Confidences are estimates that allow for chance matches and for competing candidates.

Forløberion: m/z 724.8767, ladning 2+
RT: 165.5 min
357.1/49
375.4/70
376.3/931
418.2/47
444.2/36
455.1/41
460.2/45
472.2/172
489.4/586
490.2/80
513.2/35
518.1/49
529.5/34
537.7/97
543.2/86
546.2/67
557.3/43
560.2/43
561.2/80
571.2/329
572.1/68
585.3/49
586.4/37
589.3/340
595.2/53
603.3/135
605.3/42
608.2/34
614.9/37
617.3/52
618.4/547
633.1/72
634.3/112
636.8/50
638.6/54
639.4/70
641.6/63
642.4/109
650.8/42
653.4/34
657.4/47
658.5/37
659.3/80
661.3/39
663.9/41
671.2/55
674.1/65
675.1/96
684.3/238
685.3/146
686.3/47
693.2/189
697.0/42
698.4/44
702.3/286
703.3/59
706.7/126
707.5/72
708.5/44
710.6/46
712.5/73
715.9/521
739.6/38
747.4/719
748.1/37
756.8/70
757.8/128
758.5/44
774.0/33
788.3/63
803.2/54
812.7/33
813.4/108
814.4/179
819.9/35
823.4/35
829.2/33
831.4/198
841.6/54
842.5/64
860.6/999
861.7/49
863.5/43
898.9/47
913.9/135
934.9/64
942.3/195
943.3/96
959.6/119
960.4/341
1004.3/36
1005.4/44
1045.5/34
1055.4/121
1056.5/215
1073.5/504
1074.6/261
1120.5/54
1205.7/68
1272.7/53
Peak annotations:
- 357.1: b3-H2O
- 376.3: y1
- 472.2: b4-H2O
- 489.4: y2
- 490.2: b4
- 537.7: y7^2
- 561.2: a5
- 571.2: b5-H2O
- 572.1: b5-H2O M+1
- 589.3: b5
- 603.3: y8^2
- 618.4: y3
- 684.3: b6-H2O
- 702.3: b6
- 703.3: b6 M+1
- 715.9: p-H2O^2
- 747.4: y4
- 813.4: b7-H2O
- 814.4: b7-NH3
- 831.4: b7
- 842.5: y5-H2O
- 860.6: y5
- 861.7: y5 M+1
- 942.3: b8-H2O
- 943.3: b8-H2O M+1
- 959.6: y6
- 960.4: b8
- 1045.5: a9
- 1055.4: b9-H2O
- 1056.5: b9-NH3
- 1073.5: b9
- 1074.6: y7
- 1205.7: y8
Proposed sequence: ENMDVLEELK[+229.1629]
Reliability: very high
Molecular formula: C59[13C]4H106N13[15N]O22S; Calculated mass: 1447.7431 Da; Matched intensity: 69%; Cleavages seen: 8 of 9; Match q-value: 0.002; Taxon: Rattus norvegicus; Neutral mass: 1447.739 Da; Residues the ladder does not order: E1-N2

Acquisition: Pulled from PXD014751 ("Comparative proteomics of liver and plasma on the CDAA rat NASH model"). Sample source (organism): Rattus norvegicus. Experimental condition: strain: Han Wistar (RjHan:WI); time: 12 weeks on diet; diet: CDAA and CSAA animals mixed in one TMT plex. The peptides come from proteins digested with trypsin. Fragmentation by CID; spectra measured on Orbitrap Fusion Lumos. Low-resolution MS/MS; allow 0.5 m/z on fragment masses.